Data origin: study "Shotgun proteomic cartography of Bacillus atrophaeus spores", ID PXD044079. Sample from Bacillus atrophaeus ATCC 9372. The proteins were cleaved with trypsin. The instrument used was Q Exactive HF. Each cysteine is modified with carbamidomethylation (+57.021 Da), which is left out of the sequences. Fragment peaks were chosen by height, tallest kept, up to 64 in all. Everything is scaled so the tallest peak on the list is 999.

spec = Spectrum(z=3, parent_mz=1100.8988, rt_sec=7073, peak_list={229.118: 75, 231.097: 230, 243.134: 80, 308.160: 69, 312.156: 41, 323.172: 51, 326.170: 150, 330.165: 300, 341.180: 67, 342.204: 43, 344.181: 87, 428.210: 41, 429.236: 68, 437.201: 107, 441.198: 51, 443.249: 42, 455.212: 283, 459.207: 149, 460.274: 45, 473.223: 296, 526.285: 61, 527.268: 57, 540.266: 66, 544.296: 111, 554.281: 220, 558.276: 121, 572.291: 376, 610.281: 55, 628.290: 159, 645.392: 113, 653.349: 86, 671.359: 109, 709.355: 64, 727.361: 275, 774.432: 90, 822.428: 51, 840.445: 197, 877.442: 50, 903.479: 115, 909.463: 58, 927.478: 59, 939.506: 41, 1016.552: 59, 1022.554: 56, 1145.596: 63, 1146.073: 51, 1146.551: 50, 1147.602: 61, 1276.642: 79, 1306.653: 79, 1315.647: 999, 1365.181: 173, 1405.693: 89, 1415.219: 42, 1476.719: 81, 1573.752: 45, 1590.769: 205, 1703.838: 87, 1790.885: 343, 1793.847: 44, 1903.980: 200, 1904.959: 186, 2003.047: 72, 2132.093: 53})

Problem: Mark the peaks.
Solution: [(229.118, "int EV"), (231.097, "int TE"), (243.134, "b2"), (312.156, "int TEV-H2O"), (326.170, "b3-H2O"), (330.165, "int TEV"), (341.180, "int VPGS"), (342.204, "int EVI"), (344.181, "b3"), (428.210, "int LNAE"), (429.236, "int TEVV"), (443.249, "y4-NH3"), (455.212, "b4-H2O"), (460.274, "y4"), (473.223, "b4"), (544.296, "a5"), (554.281, "b5-H2O"), (572.291, "b5"), (645.392, "y6"), (653.349, "b6-H2O"), (671.359, "b6"), (774.432, "y7"), (903.479, "y8"), (1016.552, "y9"), (1145.596, "y21(2+)"), (1147.602, "y10"), (1276.642, "y11"), (1306.653, "y25-H2O(2+)"), (1315.647, "y25(2+)"), (1365.181, "y26(2+)"), (1405.693, "y12"), (1476.719, "y13"), (1573.752, "y14-NH3"), (1590.769, "y14"), (1703.838, "y15"), (1790.885, "y16"), (1903.980, "y17"), (2003.047, "y18"), (2132.093, "y19")]

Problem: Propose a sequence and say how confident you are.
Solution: EITEVVPGSVSAEVISLNAEEMIEEGKELAK (almost certain)

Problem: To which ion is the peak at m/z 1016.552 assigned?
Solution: Ion: y9. m/z: 1016.552. Corresponds to the last 9 residues (IEEGKELAK), charge 1+.

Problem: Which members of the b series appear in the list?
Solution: b2, b3, b4, b5 and b6.